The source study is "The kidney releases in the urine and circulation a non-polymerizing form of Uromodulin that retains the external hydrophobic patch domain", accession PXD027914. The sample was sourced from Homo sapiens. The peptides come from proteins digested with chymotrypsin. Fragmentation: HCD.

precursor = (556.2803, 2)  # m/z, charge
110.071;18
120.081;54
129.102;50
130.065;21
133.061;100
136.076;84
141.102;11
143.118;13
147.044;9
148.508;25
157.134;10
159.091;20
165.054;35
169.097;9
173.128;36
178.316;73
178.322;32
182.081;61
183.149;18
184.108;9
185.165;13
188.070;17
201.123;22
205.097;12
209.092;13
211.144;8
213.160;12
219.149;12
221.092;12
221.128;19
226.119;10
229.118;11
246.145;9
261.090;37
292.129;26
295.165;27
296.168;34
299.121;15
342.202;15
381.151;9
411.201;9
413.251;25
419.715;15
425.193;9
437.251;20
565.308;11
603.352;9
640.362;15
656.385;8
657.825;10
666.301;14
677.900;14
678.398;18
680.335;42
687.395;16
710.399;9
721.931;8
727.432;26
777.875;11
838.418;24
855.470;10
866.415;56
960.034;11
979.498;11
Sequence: TVVHQDWLN
Confidence: very high, 99%
Alternatives: none close
Elemental formula: C50H74N14O15; Precursor mass error: +0.2 ppm; Cleavage: one end was not made by the enzyme; Residues whose order the peaks leave open: T1-V2, V3-H4
Peaks accounted for: 110.071 -> Imm-H, 133.061 -> y1, 159.091 -> Imm-W, 173.128 -> a2, 201.123 -> b2, 229.118 -> y2-17, 246.145 -> y2, 381.151 -> int. HQD, 437.251 -> b4, 565.308 -> b5, 680.335 -> b6, 838.418 -> a7, 866.415 -> b7, 979.498 -> b8